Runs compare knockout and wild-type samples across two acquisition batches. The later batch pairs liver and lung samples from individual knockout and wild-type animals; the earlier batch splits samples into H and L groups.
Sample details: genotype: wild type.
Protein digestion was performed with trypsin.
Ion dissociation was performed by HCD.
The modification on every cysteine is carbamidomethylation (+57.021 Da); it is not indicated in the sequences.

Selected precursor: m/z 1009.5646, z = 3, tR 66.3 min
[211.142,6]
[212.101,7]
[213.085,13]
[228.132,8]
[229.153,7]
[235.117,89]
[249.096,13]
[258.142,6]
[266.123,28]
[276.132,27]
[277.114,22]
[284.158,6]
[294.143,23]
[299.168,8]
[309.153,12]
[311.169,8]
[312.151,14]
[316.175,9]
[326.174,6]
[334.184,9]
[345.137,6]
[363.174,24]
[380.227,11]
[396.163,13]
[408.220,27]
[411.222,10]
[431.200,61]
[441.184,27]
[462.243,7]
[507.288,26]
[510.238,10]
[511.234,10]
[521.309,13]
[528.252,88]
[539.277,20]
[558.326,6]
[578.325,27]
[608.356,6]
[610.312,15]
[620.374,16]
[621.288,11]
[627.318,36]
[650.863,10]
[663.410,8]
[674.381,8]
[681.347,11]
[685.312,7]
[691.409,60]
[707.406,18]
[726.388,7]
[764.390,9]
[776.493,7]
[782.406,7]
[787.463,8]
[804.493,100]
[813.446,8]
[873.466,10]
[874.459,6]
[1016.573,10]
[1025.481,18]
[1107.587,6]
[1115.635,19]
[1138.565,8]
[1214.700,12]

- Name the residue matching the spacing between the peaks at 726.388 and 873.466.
  A residue mass of 147.068, that of phenylalanine (F), matches the observed gap of 147.078.

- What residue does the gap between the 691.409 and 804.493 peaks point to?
  The step is 113.084; leucine or isoleucine (L/I) has residue mass 113.084 and matches it.

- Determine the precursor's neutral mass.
  3025.672 Da = 3 × (m/z − 1.00728).

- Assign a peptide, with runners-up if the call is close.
  LPPNVVAIPDVVQAATGADILVFVVPHQF
Posterior probability: 99%

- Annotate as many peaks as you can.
  b2 at 211.142 | internal PN at 212.101 | internal PD at 213.085 | internal VQ at 228.132 | internal PH at 235.117 | internal HQ at 266.123 | y2-18 at 276.132 | y2-17 at 277.114 | y2 at 294.143 | internal VQA at 299.168 | internal PPN at 309.153 | internal PNV at 311.169 | internal PDV at 312.151 | internal VPH at 334.184 | internal TGAD at 345.137 | internal PHQ at 363.174 | internal PPNV at 408.220 | internal PDVV at 411.222 | y3 at 431.200 | internal VPHQ at 462.243 | internal PPNVV at 507.288 | y4-18 at 510.238 | y4-17 at 511.234 | b5 at 521.309 | y4 at 528.252 | internal PDVVQ at 539.277 | internal PPNVVA at 578.325 | internal PDVVQA at 610.312 | b6 at 620.374 | y5 at 627.318 | a7 at 663.410 | b7-17 at 674.381 | b7 at 691.409 | y6 at 726.388 | a8 at 776.493 | b8-17 at 787.463 | b8 at 804.493 | y7 at 873.466 | b10 at 1016.573 | b11 at 1115.635 | b12 at 1214.700

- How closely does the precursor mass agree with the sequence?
  The deviation from the calculated m/z of 1009.5620 is +2.6 ppm.